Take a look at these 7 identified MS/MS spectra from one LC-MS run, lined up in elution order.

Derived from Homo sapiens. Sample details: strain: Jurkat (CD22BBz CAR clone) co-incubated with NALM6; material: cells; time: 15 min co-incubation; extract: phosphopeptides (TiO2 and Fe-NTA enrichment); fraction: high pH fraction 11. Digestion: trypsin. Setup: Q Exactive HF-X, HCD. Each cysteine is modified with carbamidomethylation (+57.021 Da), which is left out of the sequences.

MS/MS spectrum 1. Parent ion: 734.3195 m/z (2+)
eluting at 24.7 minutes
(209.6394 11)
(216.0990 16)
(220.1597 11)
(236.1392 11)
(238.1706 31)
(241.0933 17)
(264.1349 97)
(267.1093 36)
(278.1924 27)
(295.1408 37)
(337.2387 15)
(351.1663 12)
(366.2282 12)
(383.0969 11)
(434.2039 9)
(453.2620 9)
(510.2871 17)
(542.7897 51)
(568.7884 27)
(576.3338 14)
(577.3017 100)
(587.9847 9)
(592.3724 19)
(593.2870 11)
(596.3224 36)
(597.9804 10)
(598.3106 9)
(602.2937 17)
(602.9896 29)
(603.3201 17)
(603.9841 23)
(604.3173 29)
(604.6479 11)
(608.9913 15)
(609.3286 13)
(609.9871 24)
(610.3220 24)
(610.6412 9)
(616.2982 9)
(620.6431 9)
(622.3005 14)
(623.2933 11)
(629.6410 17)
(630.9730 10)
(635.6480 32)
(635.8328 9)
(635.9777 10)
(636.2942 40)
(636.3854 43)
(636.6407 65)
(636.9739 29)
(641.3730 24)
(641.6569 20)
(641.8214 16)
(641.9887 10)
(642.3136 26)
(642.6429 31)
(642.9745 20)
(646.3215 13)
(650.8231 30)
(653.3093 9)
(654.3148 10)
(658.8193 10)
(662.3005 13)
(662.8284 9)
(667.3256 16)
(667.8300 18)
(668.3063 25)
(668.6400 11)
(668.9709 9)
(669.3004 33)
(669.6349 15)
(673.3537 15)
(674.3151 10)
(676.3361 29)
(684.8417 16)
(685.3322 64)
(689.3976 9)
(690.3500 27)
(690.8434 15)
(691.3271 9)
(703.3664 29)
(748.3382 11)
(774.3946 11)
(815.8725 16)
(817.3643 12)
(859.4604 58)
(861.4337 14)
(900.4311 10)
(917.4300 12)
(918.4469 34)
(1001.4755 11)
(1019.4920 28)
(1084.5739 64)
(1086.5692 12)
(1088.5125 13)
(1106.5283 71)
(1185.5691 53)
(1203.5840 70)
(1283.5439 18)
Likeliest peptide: S[Phospho]PPSTGSTYGSSQK[Label:2H(4)] (confidence 98%)
Modified residues: phosphorylation on S1 and a SILAC label on K14
Elemental formula: C57H87[2H]4N16O27P
Theoretical neutral mass: 1466.6228 Da
Explained intensity: 28%
Backbone bonds with an ion: 11 of 13
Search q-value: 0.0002
Protein match: Thyroid hormone receptor-associated protein 3 (THRAP3, Q9Y2W1)
Residues: 320-333
Peak annotations:
264.1349	b3-H3PO4
351.1663	b4-H3PO4
366.2282	y3
453.2620	y4
510.2871	y5
593.2870	y12-H2O²⁺
602.2937	y12²⁺
641.8214	y13-H2O²⁺
642.3136	y13-NH3²⁺
650.8231	y13²⁺
673.3537	y6
685.3322	precursor-H3PO4²⁺
774.3946	y7
861.4337	y8
900.4311	y9-H2O
918.4469	y9
1001.4755	y10-H2O
1019.4920	y10
1088.5125	y11-H2O
1106.5283	y11
1185.5691	y12-H2O
1203.5840	y12

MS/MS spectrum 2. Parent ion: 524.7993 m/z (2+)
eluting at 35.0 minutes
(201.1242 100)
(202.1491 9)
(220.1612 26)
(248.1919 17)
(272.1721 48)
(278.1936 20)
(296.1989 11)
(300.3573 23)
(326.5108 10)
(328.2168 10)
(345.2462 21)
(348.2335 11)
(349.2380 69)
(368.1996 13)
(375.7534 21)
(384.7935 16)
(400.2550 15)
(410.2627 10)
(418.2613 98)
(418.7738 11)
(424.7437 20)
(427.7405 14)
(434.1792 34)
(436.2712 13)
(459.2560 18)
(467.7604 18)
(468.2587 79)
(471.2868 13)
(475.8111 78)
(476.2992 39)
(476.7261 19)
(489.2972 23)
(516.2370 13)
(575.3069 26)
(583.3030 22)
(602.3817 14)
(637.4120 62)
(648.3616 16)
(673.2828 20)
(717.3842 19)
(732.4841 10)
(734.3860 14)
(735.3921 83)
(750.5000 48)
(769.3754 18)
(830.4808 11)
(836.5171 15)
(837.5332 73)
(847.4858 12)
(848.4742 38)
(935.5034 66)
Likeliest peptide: ISLSK[Label:2H(4)]S[Phospho]PTK[Label:2H(4)] (confidence 98%)
Modified residues: a SILAC label on K5, phosphorylation on S6 and a SILAC label on K9
Elemental formula: C42H70[2H]8N11O17P
Theoretical neutral mass: 1047.5817 Da
Explained intensity: 65%
Backbone bonds with an ion: 6 of 8
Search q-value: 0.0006
Protein match: DBIRD complex subunit ZNF326 (ZNF326, Q5BKZ1)
Residues: 265-273
Peak annotations:
201.1242	b2
202.1491	int. SK[Label:2H(4)]-H2O
220.1612	int. SK[Label:2H(4)]
296.1989	b3-H2O
349.2380	y3
368.1996	y6²⁺
375.7534	y7-H3PO4²⁺
418.2613	y4-H3PO4
424.7437	y7²⁺
459.2560	y8-H2O²⁺
468.2587	y8²⁺
475.8111	precursor-H3PO4²⁺
516.2370	y4
602.3817	b6-H3PO4
637.4120	y6-H3PO4
648.3616	y5
717.3842	y6-H2O
735.3921	y6
750.5000	y7-H3PO4
837.5332	y8-H3PO4
848.4742	y7
935.5034	y8

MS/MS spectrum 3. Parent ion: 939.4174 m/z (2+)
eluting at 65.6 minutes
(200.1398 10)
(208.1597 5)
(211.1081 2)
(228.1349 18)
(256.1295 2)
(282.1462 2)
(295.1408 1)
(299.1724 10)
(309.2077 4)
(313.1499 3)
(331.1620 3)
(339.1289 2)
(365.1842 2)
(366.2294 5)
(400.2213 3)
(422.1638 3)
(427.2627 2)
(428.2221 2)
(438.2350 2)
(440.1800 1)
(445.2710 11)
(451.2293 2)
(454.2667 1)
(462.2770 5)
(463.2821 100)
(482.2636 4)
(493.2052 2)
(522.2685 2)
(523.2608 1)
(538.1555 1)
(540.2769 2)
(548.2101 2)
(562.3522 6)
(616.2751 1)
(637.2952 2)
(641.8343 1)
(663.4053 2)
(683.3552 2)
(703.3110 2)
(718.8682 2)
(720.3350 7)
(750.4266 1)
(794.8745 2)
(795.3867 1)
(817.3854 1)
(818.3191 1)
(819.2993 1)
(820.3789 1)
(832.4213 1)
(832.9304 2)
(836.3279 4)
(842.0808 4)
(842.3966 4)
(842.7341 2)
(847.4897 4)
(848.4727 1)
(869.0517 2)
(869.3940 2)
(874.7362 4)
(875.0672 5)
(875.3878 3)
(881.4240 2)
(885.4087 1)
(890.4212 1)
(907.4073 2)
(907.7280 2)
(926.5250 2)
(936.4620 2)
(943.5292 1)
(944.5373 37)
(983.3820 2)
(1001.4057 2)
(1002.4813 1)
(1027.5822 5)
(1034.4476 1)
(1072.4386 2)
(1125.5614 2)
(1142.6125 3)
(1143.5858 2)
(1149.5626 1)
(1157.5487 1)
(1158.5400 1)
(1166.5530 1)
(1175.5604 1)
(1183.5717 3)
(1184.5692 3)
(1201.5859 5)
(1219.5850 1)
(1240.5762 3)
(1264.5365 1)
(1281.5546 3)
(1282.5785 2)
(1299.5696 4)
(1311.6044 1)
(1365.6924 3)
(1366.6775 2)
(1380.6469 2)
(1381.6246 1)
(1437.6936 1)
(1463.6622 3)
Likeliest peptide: NLATS[Phospho]ADT[Phospho]PPSTVPGTGK[Label:2H(4)] (confidence 95%)
Modified residues: phosphorylation on S5, phosphorylation on T8 and a SILAC label on K18
Elemental formula: C72H118[2H]4N20O34P2
Theoretical neutral mass: 1876.8159 Da
Explained intensity: 62%
Backbone bonds with an ion: 15 of 17
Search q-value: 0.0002
Protein match: Serine/threonine-protein kinase SMG1 (SMG1, Q96Q15)
Residues: 3566-3583
Peak annotations:
200.1398	a2
208.1597	y2
211.1081	b2-NH3
228.1349	b2
256.1295	int. PGT
282.1462	b3-NH3
299.1724	b3
309.2077	y3
313.1499	int. PGTG
366.2294	y4
400.2213	b4
445.2710	y5-H2O
463.2821	y5
482.2636	int. PPSTV
540.2769	b6-H3PO4
562.3522	y6
663.4053	y7
750.4266	y8
836.3279	b8-H3PO4
847.4897	y9
890.4212	precursor-H3PO4²⁺
926.5250	y10-H2O
944.5373	y10
1027.5822	y11-H3PO4
1125.5614	y11
1142.6125	y12-H3PO4
1240.5762	y12
1311.6044	y13
1380.6469	y14-H3PO4

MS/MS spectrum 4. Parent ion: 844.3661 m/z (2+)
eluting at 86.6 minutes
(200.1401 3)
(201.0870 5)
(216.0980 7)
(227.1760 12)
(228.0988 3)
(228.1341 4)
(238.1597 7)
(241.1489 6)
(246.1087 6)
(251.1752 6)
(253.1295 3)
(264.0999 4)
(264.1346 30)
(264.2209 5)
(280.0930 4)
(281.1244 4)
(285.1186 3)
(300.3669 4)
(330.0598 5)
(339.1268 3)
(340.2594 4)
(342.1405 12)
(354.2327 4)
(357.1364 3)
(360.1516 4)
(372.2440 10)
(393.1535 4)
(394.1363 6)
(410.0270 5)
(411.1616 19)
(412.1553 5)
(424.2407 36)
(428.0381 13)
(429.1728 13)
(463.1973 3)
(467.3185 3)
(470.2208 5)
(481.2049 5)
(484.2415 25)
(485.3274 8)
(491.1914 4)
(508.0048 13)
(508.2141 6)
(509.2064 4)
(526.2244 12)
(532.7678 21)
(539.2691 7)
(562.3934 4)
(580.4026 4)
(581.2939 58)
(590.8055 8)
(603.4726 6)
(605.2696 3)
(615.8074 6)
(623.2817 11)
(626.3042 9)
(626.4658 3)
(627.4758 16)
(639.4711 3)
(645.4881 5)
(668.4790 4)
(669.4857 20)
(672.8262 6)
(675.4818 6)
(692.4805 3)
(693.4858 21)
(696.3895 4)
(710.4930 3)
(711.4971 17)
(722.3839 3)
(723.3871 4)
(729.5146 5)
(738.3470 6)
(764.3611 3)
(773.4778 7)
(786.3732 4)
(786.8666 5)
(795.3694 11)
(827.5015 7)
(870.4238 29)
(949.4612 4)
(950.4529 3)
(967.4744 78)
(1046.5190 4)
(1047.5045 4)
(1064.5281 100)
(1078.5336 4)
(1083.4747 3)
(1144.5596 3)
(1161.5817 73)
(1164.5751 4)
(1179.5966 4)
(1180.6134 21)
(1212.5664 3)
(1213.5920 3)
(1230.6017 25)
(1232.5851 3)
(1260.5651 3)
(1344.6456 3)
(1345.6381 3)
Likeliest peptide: SGTNS[Phospho]PPPPFSDWGR[Label:13C(6)] (confidence 99%)
Modified residues: phosphorylation on S5 and a heavy SILAC label on R15
Elemental formula: C65[13C]6H101N20O26P
Theoretical neutral mass: 1686.7135 Da
Explained intensity: 55%
Backbone bonds with an ion: 10 of 14
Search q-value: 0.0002
Protein match: F-box only protein 4 (FBXO4, Q9UKT5)
Residues: 8-22
Peak annotations:
216.0980	int. TN
228.0988	b3-H2O
238.1597	y2
246.1087	b3
342.1405	b4-H2O
360.1516	b4
424.2407	y3
429.1728	b5-H3PO4
484.2415	y8²⁺
526.2244	b6-H3PO4
532.7678	y9²⁺
539.2691	y4
581.2939	y10²⁺
615.8074	y11-H3PO4²⁺
623.2817	b7-H3PO4
626.3042	y5
672.8262	y12-H3PO4²⁺
870.4238	y7
949.4612	y8-H2O
950.4529	y8-NH3
967.4744	y8
1046.5190	y9-H2O
1047.5045	y9-NH3
1064.5281	y9
1144.5596	y10-NH3
1161.5817	y10
1230.6017	y11-H3PO4
1344.6456	y12-H3PO4
1345.6381	y12-H3PO4 iso1

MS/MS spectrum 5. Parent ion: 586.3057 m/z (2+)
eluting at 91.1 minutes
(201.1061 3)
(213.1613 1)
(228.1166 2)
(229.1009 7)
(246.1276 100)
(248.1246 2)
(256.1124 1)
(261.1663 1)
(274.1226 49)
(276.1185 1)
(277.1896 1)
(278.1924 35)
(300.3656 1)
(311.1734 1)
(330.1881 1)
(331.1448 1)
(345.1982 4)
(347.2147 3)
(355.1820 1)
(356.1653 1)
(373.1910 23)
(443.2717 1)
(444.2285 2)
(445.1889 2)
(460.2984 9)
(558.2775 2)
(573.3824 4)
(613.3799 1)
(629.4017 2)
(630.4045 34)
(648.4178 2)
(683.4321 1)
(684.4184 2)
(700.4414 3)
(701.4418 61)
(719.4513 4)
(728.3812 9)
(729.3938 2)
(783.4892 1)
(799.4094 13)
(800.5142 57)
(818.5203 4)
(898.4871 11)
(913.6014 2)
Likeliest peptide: CLVAGLLS[Phospho]PR[Label:13C(6)] (confidence 99%)
Modified residues: phosphorylation on S8 and a heavy SILAC label on R10
Elemental formula: C41[13C]6H85N14O16PS
Theoretical neutral mass: 1170.5928 Da
Explained intensity: 87%
Backbone bonds with an ion: 6 of 9
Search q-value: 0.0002
Protein match: Protein ELYS (AHCTF1, Q8WYP5)
Residues: 521-530
Peak annotations:
213.1613	int. LV
246.1276	a2
256.1124	b2-H2O
261.1663	y2-NH3
274.1226	b2
278.1924	y2
345.1982	a3
347.2147	y3-H3PO4
355.1820	b3-H2O
373.1910	b3
444.2285	b4
445.1889	y3
460.2984	y4-H3PO4
558.2775	y4
573.3824	y5-H3PO4
630.4045	y6-H3PO4
701.4418	y7-H3PO4
728.3812	y6
800.5142	y8-H3PO4
898.4871	y8
913.6014	y9-H3PO4

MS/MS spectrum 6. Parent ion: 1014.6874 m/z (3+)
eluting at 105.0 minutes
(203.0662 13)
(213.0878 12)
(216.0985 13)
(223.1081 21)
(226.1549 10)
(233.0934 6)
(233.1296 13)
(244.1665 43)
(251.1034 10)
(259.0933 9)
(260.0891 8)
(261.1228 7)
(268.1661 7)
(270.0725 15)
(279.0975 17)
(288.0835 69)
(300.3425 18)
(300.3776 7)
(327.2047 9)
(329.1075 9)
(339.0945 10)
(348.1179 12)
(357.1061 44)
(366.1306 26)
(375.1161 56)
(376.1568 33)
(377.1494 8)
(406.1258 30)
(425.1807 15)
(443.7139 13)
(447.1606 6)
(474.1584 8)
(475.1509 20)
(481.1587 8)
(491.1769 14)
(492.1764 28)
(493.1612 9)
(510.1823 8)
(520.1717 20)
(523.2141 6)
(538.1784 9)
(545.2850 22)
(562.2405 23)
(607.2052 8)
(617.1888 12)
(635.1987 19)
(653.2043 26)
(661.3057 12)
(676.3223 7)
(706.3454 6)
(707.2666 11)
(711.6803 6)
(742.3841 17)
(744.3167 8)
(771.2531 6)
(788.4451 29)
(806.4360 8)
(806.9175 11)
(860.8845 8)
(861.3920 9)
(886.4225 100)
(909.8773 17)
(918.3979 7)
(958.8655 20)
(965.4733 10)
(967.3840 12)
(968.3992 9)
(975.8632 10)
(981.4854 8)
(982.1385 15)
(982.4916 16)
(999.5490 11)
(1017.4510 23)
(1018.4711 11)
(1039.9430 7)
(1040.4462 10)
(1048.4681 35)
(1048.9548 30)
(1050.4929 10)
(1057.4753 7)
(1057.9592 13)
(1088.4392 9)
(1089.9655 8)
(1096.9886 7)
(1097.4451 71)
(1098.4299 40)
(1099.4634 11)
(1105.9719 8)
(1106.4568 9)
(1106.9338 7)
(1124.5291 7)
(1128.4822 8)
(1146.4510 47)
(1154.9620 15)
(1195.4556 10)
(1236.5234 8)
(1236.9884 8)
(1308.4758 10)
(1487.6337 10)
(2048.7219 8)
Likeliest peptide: DGDSYDPYDFS[Phospho]DT[Phospho]EEEMPQVHT[Phospho]PK (confidence 95%)
Modified residues: phosphorylation on S11, phosphorylation on T13 and phosphorylation on T22
Elemental formula: C120H171N28O57P3S
Theoretical neutral mass: 3041.0276 Da
Explained intensity: 38%
Backbone bonds with an ion: 9 of 23
Protein match: DNA replication licensing factor MCM3 (MCM3, P25205)
Residues: 701-724
Peak annotations:
226.1549	y2-H2O
244.1665	y2
260.0891	a3
270.0725	b3-H2O
288.0835	b3
327.2047	y3-H3PO4
348.1179	int. DSY-H2O
357.1061	b4-H2O
366.1306	int. DSY
375.1161	b4
425.1807	y3
443.7139	y7²⁺
481.1587	int. DSYD
491.1769	int. DPYD
510.1823	a5
520.1717	b5-H2O
538.1784	b5
562.2405	y4
635.1987	b6-H2O
653.2043	b6
661.3057	y5
744.3167	y12-H3PO4²⁺
788.4451	y7-H3PO4
886.4225	y7
958.8655	y15-H3PO4²⁺
1487.6337	y12-H3PO4

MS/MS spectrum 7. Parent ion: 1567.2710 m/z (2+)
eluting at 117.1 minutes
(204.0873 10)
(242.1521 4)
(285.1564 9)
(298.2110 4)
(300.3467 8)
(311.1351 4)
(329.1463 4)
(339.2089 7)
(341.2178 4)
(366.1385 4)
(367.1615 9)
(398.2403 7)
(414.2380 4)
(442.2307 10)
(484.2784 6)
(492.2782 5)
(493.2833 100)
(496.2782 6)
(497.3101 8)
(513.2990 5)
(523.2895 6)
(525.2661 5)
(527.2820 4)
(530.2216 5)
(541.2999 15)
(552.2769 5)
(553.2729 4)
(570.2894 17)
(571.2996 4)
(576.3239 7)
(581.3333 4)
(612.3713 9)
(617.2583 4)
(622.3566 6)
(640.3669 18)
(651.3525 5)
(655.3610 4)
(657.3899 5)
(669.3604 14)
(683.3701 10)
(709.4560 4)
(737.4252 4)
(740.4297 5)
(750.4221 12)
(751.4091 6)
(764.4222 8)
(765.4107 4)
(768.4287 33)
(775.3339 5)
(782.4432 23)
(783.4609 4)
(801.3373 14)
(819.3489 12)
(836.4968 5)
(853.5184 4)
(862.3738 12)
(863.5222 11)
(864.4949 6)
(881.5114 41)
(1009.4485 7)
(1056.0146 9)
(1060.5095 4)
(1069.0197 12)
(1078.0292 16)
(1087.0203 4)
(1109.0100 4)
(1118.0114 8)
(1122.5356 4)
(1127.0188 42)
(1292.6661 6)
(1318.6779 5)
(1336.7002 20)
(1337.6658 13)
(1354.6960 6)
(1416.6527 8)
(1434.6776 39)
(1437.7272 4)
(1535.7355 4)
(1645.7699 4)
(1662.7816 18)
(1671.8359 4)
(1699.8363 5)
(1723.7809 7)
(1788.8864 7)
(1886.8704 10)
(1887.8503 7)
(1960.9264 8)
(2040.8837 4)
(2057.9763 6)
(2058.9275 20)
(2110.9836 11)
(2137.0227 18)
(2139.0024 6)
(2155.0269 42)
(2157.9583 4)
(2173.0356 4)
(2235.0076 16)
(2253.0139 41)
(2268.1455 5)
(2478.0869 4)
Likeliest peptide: VVLGDGVQLPPGDYSTTPGGTLFSTT[Phospho]PGGTR[Label:13C(6)] (confidence 95%)
Modified residues: phosphorylation on T26 and a heavy SILAC label on R31
Elemental formula: C128[13C]6H212N35O49P
Theoretical neutral mass: 3132.5112 Da
Explained intensity: 63%
Backbone bonds with an ion: 16 of 30
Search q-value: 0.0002
Protein match: Eukaryotic translation initiation factor 4E-binding protein 1 (EIF4EBP1, Q13541)
Residues: 21-51
Peak annotations:
242.1521	int. QL
285.1564	int. GVQ
329.1463	int. GDGV
339.2089	y3
341.2178	int. VQL
367.1615	int. PPGD
398.2403	int. GVQL
484.2784	b5
493.2833	y5
523.2895	b6-H2O
541.2999	b6
576.3239	y6-H3PO4
612.3713	a7
617.2583	int. PPGDYS
622.3566	b7-H2O
640.3669	b7
740.4297	a8
750.4221	b8-H2O
751.4091	b8-NH3
768.4287	b8
775.3339	y7
853.5184	a9
862.3738	y8
864.4949	b9-NH3
881.5114	b9
1009.4485	y9
1078.0292	y22-H3PO4²⁺
1118.0114	y22-H2O²⁺
1122.5356	y10
1127.0188	y22²⁺
1336.7002	y14-H3PO4
1416.6527	y14-H2O
1434.6776	y14
1437.7272	y15-H3PO4
1535.7355	y15
1699.8363	b17
1723.7809	y17
1788.8864	y18-H3PO4
1886.8704	y18
1960.9264	y20-H3PO4
2040.8837	y20-H2O
2057.9763	y21-H3PO4
2058.9275	y20
2155.0269	y22-H3PO4
2235.0076	y22-H2O
2253.0139	y22
2268.1455	y23-H3PO4